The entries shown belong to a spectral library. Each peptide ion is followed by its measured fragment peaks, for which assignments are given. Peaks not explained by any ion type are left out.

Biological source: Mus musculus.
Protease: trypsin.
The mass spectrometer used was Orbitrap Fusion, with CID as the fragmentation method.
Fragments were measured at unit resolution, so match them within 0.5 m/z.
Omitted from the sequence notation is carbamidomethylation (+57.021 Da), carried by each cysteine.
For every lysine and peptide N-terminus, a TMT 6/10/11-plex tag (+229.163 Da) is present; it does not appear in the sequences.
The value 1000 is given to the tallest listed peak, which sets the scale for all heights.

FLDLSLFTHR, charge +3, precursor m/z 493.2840
207.22	43 = y_3 2+
280.81	125 = y_4 2+
312.23	96 = y_2
337.23	164 = y_5 2+
349.31	37 = a_1
380.73	210 = y_6 2+
394.32	302 = b_5-H2O 2+
403.30	106 = b_5 2+
413.38	470 = y_3
437.30	398 = y_7 2+
450.92	95 = b_6-H2O 2+
487.39	382 = parent-H2O 3+
560.40	1000 = y_4
561.59	36 = y_4 M+1
583.88	83 = b_8 2+
605.54	525 = b_3
652.51	82 = b_9 2+
673.48	236 = y_5
718.65	214 = b_4
760.52	145 = y_6
787.60	352 = b_5-H2O
805.59	334 = b_5
918.63	230 = b_6
Conf.: very high